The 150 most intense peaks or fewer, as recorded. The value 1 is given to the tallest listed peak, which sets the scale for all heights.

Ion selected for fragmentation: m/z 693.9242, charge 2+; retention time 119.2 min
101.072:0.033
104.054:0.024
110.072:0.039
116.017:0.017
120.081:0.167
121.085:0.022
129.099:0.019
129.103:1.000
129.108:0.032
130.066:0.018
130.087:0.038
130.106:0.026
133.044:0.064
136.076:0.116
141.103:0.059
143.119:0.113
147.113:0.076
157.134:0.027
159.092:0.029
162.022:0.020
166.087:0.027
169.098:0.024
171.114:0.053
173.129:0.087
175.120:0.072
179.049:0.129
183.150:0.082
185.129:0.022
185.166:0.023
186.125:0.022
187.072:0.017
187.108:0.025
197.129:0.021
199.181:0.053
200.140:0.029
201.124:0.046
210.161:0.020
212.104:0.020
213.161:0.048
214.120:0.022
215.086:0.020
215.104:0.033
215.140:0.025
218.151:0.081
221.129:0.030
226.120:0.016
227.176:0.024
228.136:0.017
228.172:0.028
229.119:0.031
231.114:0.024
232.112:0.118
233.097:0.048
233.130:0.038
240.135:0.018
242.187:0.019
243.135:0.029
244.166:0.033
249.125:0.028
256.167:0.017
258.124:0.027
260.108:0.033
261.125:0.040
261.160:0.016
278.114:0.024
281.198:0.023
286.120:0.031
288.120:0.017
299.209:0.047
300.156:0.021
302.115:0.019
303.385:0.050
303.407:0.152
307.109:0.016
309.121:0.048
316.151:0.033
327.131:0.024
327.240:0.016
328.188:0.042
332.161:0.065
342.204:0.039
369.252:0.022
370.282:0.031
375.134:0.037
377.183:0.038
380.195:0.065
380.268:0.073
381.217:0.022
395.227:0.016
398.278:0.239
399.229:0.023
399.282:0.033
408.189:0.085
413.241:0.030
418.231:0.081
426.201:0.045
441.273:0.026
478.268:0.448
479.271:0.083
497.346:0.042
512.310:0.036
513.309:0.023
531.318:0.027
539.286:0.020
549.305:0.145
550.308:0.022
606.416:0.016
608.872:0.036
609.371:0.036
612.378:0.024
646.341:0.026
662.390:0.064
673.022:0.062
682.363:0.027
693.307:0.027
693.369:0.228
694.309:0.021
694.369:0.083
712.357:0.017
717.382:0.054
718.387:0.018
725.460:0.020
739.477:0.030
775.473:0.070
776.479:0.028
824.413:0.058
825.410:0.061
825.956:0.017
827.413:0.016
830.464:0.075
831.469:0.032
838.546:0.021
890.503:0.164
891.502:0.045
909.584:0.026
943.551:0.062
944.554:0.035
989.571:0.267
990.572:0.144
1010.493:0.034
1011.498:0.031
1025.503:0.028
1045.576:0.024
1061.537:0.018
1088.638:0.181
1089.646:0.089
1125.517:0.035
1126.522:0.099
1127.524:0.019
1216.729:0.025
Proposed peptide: GIKVVDLLAPYAK (prob. 99%)
Mods: none | Elemental formula: C66H111N15O17 | Mass error: +4.0 ppm | Share of listed intensity explained: 50% | Bonds covered: 11 of 12 | Order not shown by the fragments: G1-I2
Annotation: 129.103 = y1-H2O | 130.087 = y1-NH3 | 136.076 = imm Y | 143.119 = a2 | 147.113 = y1 | 171.114 = b2 | 200.140 = y2-H2O | 201.124 = y2-NH3 | 218.151 = y2 | 281.198 = b3-H2O | 299.209 = b3 | 327.240 = internal KVV | 328.188 = internal VDL | 332.161 = internal APY | 342.204 = internal DLL | 370.282 = a4 | 380.268 = b4-H2O | 381.217 = y3 | 398.278 = b4 | 399.282 = b4 isotope | 413.241 = internal DLLA | 441.273 = internal VDLL | 478.268 = y4 | 479.271 = y4 isotope | 497.346 = b5 | 549.305 = y5 | 550.308 = y5 isotope | 608.872 = y11++ | 609.371 = y11++ isotope | 612.378 = b6 | 662.390 = y6 | 725.460 = b7 | 775.473 = y7 | 776.479 = y7 isotope | 838.546 = b8 | 890.503 = y8 | 891.502 = y8 isotope | 909.584 = b9 | 989.571 = y9 | 990.572 = y9 isotope | 1088.638 = y10 | 1089.646 = y10 isotope | 1216.729 = y11

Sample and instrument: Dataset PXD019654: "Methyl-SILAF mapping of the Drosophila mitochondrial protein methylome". Taxonomy: Drosophila melanogaster. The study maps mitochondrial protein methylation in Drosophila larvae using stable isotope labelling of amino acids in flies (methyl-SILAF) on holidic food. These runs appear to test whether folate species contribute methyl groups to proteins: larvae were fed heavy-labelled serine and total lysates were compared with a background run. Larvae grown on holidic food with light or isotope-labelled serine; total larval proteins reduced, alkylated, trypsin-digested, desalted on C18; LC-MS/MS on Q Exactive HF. Digestion of the proteins employed trypsin. The spectra were recorded with HCD fragmentation.